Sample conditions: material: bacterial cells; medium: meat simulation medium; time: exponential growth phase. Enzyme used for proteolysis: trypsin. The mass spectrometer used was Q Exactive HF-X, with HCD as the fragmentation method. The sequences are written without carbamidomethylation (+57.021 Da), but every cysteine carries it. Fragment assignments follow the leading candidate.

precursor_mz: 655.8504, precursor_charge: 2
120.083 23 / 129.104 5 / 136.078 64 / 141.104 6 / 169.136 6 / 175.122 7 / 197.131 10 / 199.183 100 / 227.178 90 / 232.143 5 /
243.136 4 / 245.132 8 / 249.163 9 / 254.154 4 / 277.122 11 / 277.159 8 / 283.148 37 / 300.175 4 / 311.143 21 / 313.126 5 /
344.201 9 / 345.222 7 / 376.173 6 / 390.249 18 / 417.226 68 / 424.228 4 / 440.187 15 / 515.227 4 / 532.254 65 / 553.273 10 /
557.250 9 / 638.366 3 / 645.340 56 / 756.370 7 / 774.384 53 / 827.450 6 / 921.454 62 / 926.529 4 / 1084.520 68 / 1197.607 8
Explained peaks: 175.122 -> y(1) +R; 232.143 -> y(2) +G; 417.226 -> y(4) +GQ; 532.254 -> y(5) +N(deam); 645.340 -> y(6) +L; 774.384 -> y(7) +E; 921.454 -> y(8) +F; 1084.520 -> y(9) +Y; 1197.607 -> y(10) +L; 227.178 -> b(2) +IL; 515.227 -> y(5)-NH3; 756.370 -> y(7)-H2O; 199.183 -> a(2); 243.136 -> internal-EL; 249.163 -> internal-LY-CO; 277.122 -> internal-FE; 277.159 -> internal-LY; 283.148 -> internal-YF-CO; 311.143 -> internal-YF; 424.228 -> internal-LYF; 440.187 -> internal-YFE; 553.273 -> internal-LYFE; 120.083 -> imm(F); 136.078 -> imm(Y)
Candidate: ILYFELN(deam)GQGR (prob. 0.80) or IIYFELN(deam)GQGR (prob. 0.15)
Mass alone cannot separate the I and L versions.